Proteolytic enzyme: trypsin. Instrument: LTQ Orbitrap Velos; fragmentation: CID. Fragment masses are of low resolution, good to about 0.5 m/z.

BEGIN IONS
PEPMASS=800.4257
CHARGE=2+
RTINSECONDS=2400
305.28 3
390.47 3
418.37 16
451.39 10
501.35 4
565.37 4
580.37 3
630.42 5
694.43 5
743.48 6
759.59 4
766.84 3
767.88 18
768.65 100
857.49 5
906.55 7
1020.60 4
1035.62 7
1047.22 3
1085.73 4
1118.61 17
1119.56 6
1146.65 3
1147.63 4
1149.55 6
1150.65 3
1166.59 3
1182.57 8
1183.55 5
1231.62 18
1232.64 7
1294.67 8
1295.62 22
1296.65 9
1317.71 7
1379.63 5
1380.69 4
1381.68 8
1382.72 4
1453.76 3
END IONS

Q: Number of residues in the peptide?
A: Residues: 7.

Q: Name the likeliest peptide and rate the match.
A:
#1 [+304.2054]-IM[+15.9949]EYYEK[+304.2054] | confident

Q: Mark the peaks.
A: 390.47 is a1 | 418.37 is b1 | 451.39 is y1 | 565.37 is b2 | 580.37 is y2 | 694.43 is b3 | 743.48 is y3 | 857.49 is b4 | 906.55 is y4 | 1020.60 is b5 | 1035.62 is y5 | 1149.55 is b6 | 1150.65 is b6 isotope | 1182.57 is y6 | 1183.55 is y6 isotope

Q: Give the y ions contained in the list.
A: y1, y2, y3, y4, y5 and y6.

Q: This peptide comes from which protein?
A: V-type proton ATPase subunit E 1 (Atp6v1e1, Q6PCU2, Rattus norvegicus), residues 53 to 59.

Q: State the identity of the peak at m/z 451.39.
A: The peak at m/z 451.39 is the ion y1, which here means the last residue (K), charge 1+.

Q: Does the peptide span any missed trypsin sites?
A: No site was missed.